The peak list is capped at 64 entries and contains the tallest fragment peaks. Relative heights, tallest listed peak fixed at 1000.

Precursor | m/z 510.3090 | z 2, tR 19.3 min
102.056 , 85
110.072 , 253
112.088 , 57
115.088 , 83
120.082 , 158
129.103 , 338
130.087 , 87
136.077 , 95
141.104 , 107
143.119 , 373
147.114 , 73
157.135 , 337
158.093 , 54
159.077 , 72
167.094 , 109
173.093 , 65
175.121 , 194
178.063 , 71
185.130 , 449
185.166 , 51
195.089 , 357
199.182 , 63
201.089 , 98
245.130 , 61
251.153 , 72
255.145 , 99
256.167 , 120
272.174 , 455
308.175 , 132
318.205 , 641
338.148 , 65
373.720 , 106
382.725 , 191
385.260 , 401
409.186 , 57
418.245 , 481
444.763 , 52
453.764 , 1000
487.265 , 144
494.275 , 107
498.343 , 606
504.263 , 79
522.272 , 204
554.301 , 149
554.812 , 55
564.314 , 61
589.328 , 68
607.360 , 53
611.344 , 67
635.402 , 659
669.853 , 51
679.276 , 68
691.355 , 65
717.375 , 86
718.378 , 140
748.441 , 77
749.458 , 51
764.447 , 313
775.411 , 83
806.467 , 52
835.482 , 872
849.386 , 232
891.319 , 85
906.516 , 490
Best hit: IAAEHLLPR (0.99)
Modified residues: none
Chemical formula: C46H78N14O12
Calculated mass: 1018.5924 Da
Share of listed intensity explained: 70%
Bonds covered: 8 of 8
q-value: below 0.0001
Residues whose order the peaks leave open: none
Peak annotations: 175.121 is y1, 272.174 is y2, 385.260 is y3, 498.343 is y4, 635.402 is y5, 318.205 is y5^2+, 764.447 is y6, 382.725 is y6^2+, 835.482 is y7, 418.245 is y7^2+, 906.516 is y8, 453.764 is y8^2+, 185.130 is b2, 256.167 is b3, 522.272 is b5, 748.441 is b7, 158.093 is y1-NH3, 255.145 is y2-NH3, 373.720 is y6-H2O^2+, 444.763 is y8-H2O^2+, 504.263 is b5-H2O, 157.135 is a2, 494.275 is a5, 173.093 is internal AE-CO, 201.089 is internal AE, 251.153 is internal HL, 338.148 is internal AEH, 409.186 is internal AAEH, 102.056 is immonium E, 110.072 is immonium H, 112.088 is immonium R-NH3

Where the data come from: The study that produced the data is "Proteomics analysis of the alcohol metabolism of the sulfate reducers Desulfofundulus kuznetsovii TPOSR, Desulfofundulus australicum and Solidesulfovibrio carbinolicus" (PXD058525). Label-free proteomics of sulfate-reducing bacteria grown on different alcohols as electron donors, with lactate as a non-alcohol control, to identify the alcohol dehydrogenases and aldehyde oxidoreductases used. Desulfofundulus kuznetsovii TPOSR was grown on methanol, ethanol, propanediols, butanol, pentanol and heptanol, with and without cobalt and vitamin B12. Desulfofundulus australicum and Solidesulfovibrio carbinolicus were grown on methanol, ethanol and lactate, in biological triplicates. Mid-exponential cells pelleted, sonicated, reduced (DTT), urea-denatured, acrylamide-alkylated, protein aggregation capture on magnetic beads, on-bead trypsin digestion, C8 cleanup; label-free nLC-MS/MS on Orbitrap Exploris 480. Sample conditions: material: cells; genotype: wild type; treatment: electron donor: methanol; dose: 20 mM; medium: sulfate basal medium with cobalt and vitamin B12; time: mid-exponential phase. Peptides were produced with trypsin as the protease. MS2 spectra: HCD, acquired on Orbitrap Exploris 480.